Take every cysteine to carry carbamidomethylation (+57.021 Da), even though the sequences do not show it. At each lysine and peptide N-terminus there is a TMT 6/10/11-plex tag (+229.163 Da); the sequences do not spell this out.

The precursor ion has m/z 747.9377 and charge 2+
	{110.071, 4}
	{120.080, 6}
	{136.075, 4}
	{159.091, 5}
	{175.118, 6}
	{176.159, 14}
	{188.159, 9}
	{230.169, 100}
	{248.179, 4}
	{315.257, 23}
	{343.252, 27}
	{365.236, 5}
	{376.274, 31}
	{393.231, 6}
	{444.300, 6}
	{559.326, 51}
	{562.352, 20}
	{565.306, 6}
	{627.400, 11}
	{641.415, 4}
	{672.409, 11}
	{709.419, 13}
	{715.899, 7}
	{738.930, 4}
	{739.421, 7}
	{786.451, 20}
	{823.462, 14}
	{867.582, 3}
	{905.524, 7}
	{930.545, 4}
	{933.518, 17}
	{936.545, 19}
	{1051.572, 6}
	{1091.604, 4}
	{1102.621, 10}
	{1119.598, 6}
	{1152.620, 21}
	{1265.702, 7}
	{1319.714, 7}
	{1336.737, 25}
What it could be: {"ITDINFWK": "firm"}
PTMs: only the fixed ones; Molecular formula: C66[13C]8H113N13[15N]2O17; Calculated monoisotopic mass: 1493.8648 Da; Precursor mass error: -2.6 ppm; Backbone bonds with an ion: 7 of 7; Protein match: Tektin (NEMVEDRAFT_v1g243989, A7SAK1); Residues: 67-74; Taxon: Nematostella vectensis
Explained peaks:
* 230.169 = cleaved tag
* 559.326 = b3
* 376.274 = y1
* 343.252 = b1
* 315.257 = a1
* 1152.620 = y7
* 786.451 = b5
* 562.352 = y2
* 936.545 = y5
* 933.518 = b6
* 823.462 = y4
* 709.419 = y3
* 672.409 = b4
* 739.421 = p-NH3++
* 905.524 = a6
* 444.300 = b2
* 120.080 = imm(F)
* 1051.572 = y6
* 1119.598 = b7
* 159.091 = imm(W)
* 1091.604 = a7
* 738.930 = p-H2O++

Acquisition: Sample origin: Nematostella vectensis. The sample: material: decellularized mesoglea (extracellular matrix). Proteolytic enzyme: trypsin. Instrument | Q Exactive.